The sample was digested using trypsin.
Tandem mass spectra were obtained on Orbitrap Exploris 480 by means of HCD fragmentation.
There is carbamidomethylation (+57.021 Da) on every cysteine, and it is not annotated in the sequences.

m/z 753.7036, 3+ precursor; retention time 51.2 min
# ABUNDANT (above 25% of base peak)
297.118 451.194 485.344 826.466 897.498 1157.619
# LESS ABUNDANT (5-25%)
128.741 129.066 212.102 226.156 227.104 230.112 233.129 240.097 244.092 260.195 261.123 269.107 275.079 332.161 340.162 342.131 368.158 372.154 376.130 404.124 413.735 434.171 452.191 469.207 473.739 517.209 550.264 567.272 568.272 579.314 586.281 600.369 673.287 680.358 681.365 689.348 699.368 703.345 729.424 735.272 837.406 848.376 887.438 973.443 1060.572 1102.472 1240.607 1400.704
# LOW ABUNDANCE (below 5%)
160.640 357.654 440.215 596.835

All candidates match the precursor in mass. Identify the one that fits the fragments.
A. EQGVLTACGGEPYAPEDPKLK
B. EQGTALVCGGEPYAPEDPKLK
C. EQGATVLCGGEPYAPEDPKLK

Candidate C: EQGATVLCGGEPYAPEDPKLK. Count of matched b and y ions: 14 for A, 14 for B and 16 for C.

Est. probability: 99%
Identified fragments: 826.466 -> y_7+; 485.344 -> y_4+; 1157.619 -> y_10+; 897.498 -> y_8+; 297.118 -> b_3-H2O+; 261.123 -> int PY; 469.207 -> b_5-H2O+; 233.129 -> int PY-CO; 404.124 -> int CGGE; 332.161 -> int PYA; 1060.572 -> y_9+; 673.287 -> int PYAPED; 568.272 -> b_6-H2O+; 413.735 -> y_7++; 240.097 -> b_2-H2O+; 129.066 -> int GA; 579.314 -> y_10++; 1400.704 -> y_13+; 226.156 -> int PK; 275.079 -> int CGG; 342.131 -> int PED; 681.365 -> b_7-H2O+; 680.358 -> int PEDPKL; 1102.472 -> b_11+; 368.158 -> b_4-H2O+; 567.272 -> int PEDPK; 699.368 -> b_7+; 600.369 -> y_5+; 837.406 -> y_15++; 227.104 -> int EP; 586.281 -> b_6+; 260.195 -> y_2+; 244.092 -> int GGE; 729.424 -> y_6+; 973.443 -> b_10+; 230.112 -> a_2+